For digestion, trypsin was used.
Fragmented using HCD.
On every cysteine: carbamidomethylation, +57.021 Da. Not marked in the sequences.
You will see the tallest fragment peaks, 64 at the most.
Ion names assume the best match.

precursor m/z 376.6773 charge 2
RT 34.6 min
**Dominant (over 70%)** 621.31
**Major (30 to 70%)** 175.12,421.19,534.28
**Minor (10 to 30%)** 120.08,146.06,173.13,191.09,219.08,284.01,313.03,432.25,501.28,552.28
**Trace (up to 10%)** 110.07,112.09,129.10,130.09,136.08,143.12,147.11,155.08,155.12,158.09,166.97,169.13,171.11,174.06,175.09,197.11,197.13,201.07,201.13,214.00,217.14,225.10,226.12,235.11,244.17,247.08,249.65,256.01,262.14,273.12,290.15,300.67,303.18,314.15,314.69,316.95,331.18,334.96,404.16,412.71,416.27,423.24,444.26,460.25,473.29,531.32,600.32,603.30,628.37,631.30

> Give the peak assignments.
  175.12 y1 +R
  290.15 y2 +D
  421.19 y3 +M
  534.28 y4 +I
  621.31 y5 +S
  219.08 b2 +MS
  158.09 y1-17
  273.12 y2-17
  404.16 y3-17
  603.30 y5-18
  201.07 b2-18
  314.15 b3-18
  191.09 a2
  173.13 internal-SI-28
  201.13 internal-SI
  247.08 internal-MD
  112.09 R-17 immonium

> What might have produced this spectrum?
  MSIMDR, probability 99%